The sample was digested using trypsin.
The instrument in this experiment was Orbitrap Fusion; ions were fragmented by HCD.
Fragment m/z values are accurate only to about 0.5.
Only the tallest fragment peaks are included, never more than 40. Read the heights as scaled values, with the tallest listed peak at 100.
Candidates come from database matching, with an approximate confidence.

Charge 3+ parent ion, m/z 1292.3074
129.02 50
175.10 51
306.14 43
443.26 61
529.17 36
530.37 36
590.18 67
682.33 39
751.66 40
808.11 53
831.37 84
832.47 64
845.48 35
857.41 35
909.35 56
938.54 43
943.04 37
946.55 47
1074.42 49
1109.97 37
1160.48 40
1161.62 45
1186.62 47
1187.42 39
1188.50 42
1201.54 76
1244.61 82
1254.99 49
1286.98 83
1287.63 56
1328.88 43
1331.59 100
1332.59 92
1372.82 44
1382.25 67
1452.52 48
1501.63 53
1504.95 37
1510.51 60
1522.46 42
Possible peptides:
1. LDLEEKEGSLSPASVSSDTLSDLGISGLQDGLAFHMR: high
PTMs: none | Molecular formula: C165H268N44O61S | Monoisotopic mass: 3873.8942 Da | Matched intensity: 44% | Cleavages seen: 14 of 36 | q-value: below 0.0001 | Order taken from the database: L1-E7, G8-S11, P12-V15, S16-D22, G24-I25, G27-L28, G31-A33
Fragment matches:
ion	m/z
y1	175.10
y2	306.14
y3	443.26
y4	590.18
y7	831.37
y8	946.55
y9	1074.42
y11	1244.61
y12	1331.59
y14	1501.63
y15²⁺	808.11
y22²⁺	1160.48
b7	857.41
b11	1201.54
y12 isotope	1332.59